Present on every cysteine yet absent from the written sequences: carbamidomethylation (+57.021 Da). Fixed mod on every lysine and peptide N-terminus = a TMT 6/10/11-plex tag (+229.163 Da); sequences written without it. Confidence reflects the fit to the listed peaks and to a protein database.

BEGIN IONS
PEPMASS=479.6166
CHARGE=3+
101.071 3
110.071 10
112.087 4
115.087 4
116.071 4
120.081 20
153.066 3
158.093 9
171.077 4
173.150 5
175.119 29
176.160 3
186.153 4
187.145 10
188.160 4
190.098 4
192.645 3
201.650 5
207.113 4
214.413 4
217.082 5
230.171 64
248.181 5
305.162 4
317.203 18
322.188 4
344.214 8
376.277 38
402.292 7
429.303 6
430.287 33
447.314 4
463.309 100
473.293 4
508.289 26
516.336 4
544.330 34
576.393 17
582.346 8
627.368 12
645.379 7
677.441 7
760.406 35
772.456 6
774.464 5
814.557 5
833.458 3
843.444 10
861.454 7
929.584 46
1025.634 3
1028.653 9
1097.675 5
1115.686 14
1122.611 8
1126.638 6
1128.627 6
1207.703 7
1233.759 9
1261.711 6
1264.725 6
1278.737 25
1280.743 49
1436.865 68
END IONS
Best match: SINTDTLSK
Assignment confidence: very high
Modifications: only the fixed ones | Theoretical neutral mass: 1435.8288 Da | Intensity explained: 45% | Backbone bonds with an ion: 8 of 8 | From protein: Protein NEDD1 (NEDD1, Q8NHV4) | Position in protein: 377-385 | Measured neutral mass: 1435.828 Da | Order not fixed by the main ion series: none
Ion assignments: 230.171 -> cleaved tag, 317.203 -> b1, 376.277 -> y1, 402.292 -> a2, 430.287 -> b2, 463.309 -> y2, 516.336 -> a3, 544.330 -> b3, 576.393 -> y3, 627.368 -> b4-H2O, 645.379 -> b4, 677.441 -> y4, 760.406 -> b5, 774.464 -> y5-H2O, 833.458 -> a6, 843.444 -> b6-H2O, 861.454 -> b6

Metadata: Sample origin: Homo sapiens. Sample conditions: strain: iPSC line with NKX2-1 GFP and SFTPC tdTomato reporters; material: iPSC-derived alveolar epithelial type 2 cells; genotype: doxycycline-inducible KRAS G12D in AAVS1; extract: whole proteome; tmt mix: doxycycline vs vehicle. The digest was prepared with trypsin. The measurements were made on Q Exactive HF-X. The peak lists were processed by MaxQuant, which moves fragments of known charge to their 1+ m/z.